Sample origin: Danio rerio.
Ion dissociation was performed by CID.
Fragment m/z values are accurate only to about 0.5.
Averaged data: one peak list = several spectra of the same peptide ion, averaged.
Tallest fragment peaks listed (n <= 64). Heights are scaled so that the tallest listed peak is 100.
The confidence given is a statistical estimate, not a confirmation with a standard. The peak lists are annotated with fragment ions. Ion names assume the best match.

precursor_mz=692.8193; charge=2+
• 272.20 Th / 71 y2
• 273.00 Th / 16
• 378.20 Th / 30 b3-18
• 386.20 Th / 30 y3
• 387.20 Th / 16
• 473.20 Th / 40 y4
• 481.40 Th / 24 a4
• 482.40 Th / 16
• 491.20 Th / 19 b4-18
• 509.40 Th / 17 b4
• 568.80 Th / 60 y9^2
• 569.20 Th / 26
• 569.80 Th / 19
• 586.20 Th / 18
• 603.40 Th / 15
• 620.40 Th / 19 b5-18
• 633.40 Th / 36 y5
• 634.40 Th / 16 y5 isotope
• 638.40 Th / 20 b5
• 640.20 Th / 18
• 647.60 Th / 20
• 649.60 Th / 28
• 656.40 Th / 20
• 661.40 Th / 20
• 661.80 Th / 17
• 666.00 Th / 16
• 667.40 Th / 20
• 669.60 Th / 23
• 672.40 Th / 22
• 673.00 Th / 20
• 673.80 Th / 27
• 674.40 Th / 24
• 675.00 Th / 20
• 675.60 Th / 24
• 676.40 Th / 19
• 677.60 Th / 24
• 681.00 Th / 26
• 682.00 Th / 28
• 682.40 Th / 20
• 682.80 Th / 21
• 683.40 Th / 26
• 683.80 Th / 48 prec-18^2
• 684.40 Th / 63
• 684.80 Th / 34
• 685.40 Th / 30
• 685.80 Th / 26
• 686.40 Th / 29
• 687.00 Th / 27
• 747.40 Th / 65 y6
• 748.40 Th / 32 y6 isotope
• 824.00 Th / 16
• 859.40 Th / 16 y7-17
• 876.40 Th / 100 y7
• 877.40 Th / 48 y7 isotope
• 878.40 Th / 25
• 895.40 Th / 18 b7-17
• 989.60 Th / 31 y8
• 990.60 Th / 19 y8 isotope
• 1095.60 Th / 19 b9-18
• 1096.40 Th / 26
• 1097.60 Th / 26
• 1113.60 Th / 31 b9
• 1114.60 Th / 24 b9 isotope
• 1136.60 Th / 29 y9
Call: FTFIENC[Carbamidomethyl]SNPR
Reliability: 0.99
Alternative assignments: n/a
Modified residues: carbamidomethylation on C7
Molecular formula: C60H89N17O19S
Calculated mass: 1383.6241 Da
Matched intensity: 49%
Cleavages seen: 8 of 10